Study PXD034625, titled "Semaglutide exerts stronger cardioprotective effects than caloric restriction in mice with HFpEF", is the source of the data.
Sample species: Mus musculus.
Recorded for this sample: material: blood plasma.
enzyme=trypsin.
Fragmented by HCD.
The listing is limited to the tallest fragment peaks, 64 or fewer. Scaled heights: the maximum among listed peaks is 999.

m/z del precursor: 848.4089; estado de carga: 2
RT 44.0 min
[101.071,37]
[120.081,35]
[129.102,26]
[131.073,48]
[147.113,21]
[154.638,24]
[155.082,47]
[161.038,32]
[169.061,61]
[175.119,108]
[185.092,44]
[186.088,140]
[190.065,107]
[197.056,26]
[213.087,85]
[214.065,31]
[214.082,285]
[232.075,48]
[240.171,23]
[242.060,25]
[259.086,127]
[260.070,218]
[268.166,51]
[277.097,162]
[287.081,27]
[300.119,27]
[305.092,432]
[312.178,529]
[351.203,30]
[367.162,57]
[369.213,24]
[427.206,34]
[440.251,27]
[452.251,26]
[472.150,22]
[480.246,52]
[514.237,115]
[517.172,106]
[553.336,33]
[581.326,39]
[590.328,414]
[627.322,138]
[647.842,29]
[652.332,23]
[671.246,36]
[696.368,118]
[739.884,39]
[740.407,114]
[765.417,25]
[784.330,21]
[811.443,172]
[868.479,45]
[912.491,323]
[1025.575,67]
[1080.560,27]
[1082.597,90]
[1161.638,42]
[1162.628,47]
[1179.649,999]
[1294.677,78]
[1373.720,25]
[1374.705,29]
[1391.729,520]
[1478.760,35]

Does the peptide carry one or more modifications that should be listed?
Yes, the following: carbamidomethylation on the N-terminus and carbamidomethylation on C1.

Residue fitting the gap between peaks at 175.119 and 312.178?
That is a gap of 137.059, so it matches histidine (H) (residue mass 137.059).

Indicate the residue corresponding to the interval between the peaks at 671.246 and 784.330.
Spacing 113.084 -> leucine or isoleucine (L/I), residue mass 113.084.

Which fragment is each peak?
175.119 [y1 +R]; 312.178 [y2 +H]; 427.206 [y3 +D]; 514.237 [y4 +S]; 627.322 [y5 +L]; 740.407 [y6 +L]; 811.443 [y7 +A]; 912.491 [y8 +T]; 1025.575 [y9 +L]; 1082.597 [y10 +G]; 1179.649 [y11 +P]; 590.328 [y11++]; 1294.677 [y12 +D]; 647.842 [y12++]; 1391.729 [y13 +P]; 696.368 [y13++]; 1478.760 [y14 +S]; 739.884 [y14++]; 305.092 [b2 +(+57.02)-C(+57.02)S]; 517.172 [b4 +PD]; 671.246 [b6 +PG]; 784.330 [b7 +L]; 1161.638 [y11-H2O]; 1162.628 [y11-NH3]; 581.326 [y11-H2O++]; 1373.720 [y13-H2O]; 1374.705 [y13-NH3]; 287.081 [b2-H2O]; 190.065 [a1]; 277.097 [a2]; 155.082 [int(PG)]; 185.092 [int(SP)]; 213.087 [int(PD)]; 268.166 [int(PGL)]; 300.119 [int(SPD)]; 367.162 [int(PDPG)]; 369.213 [int(PGLT)]; 440.251 [int(PGLTA)]; 480.246 [int(PDPGL)]; 553.336 [int(PGLTAL)]

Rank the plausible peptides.
(+57.02)-C(+57.02)SPDPGLTALLSDHR
How sure: 0.90

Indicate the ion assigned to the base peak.
The ion y11 accounts for m/z 1179.649: the last 11 residues (PGLTALLSDHR), charge 1+.

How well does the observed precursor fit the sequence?
The mass error is -0.8 ppm, as the calculated m/z is 848.4096.

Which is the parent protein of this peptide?
Hemopexin (Hpx, Q91X72), residues 255 to 269.